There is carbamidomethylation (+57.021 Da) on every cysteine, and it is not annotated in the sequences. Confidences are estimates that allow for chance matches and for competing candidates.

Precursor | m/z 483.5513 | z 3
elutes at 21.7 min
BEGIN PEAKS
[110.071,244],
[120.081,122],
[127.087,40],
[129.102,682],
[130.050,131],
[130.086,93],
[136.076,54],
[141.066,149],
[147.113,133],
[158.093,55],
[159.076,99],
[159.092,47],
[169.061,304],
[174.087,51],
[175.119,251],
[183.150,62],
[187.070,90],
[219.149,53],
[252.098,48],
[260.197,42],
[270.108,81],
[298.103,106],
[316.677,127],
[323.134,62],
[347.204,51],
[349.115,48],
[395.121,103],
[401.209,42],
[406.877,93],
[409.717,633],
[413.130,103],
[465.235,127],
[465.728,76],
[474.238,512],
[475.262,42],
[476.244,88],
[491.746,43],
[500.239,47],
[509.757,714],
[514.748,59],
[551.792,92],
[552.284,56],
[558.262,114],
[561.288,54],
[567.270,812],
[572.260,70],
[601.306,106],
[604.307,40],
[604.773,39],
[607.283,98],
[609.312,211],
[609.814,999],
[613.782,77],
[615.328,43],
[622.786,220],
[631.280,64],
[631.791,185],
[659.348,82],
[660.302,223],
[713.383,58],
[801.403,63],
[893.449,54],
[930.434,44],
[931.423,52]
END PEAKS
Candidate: EGEDAEWRETAR, probability 99%
Formula: C59H89N19O24
Monoisotopic mass: 1447.6328 Da
Bond coverage: 10 of 11
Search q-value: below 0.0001
Order taken from the database: T10-A11
Peak annotations: y1-NH3+ 158.093, a2+ 159.076, imm(W) 159.092, b2-H2O+ 169.061, y1+ 175.119, b2+ 187.070, b3-H2O+ 298.103, y5++ 316.677, y3+ 347.204, y6++ 409.717, b4-H2O+ 413.130, y7-H2O++ 465.235, y7-NH3++ 465.728, y7++ 474.238, y4+ 476.244, y8++ 509.757, y9-H2O++ 558.262, y9++ 567.270, y10-H2O++ 622.786, y10++ 631.791, y11++ 660.302, y6-NH3+ 801.403, y7-NH3+ 930.434

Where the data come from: Species listed for the study: Homo sapiens and Mus musculus. Recorded for this sample: strain: C57BL/6; material: cerebellum; genotype: wild type; extract: whole tissue lysate (8 M urea); method: Orbitrap Exploris 480. Protease for the digest: trypsin. Fragmentation = HCD.